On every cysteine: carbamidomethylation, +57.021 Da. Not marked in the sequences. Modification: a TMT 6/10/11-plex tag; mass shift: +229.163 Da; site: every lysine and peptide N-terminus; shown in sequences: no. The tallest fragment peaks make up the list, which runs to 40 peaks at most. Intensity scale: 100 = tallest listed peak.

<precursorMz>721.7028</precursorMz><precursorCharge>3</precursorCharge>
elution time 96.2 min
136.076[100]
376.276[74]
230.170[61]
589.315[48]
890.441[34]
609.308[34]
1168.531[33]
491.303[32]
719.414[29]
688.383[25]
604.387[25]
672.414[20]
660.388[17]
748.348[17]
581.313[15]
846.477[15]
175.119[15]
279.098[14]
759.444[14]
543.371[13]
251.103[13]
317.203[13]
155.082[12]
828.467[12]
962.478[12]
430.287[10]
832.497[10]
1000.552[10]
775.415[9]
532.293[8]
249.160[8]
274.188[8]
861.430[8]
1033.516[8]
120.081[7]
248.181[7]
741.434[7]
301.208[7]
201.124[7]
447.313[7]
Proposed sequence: ASGSGVSDYDYLDLDK (99%)
Mods: only the fixed ones | Chemical formula: C89[13C]8H149N19[15N]2O34 | Precursor mass error: +3.7 ppm | Protein: E3 ubiquitin-protein ligase TRIM9 (Trim9, Q8C7M3) | Residues: 52-67 | Organism: Mus musculus | Precursor neutral mass: 2162.087 Da | Order not fixed by the main ion series: S2-S4, Y9-D10
Identified fragments:
376.276	y1
491.303	y2
604.387	y3
719.414	y4
832.497	y5
301.208	b1
532.293	b4
589.315	b5
688.383	b6
775.415	b7
890.441	b8
1168.531	b10
660.388	a6
251.103	DY-28 internal
279.098	DY internal
136.076	immonium Y
230.170	tag ion

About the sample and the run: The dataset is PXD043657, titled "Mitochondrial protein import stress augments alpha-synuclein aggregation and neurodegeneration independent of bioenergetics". Source species: Mus musculus. Experimental condition: material: spinal cord, Triton X-100 insoluble fraction; extract: 0.5% Triton X-100 insoluble fraction. The enzyme used for digestion was trypsin. The peptides were measured on Orbitrap Fusion Lumos.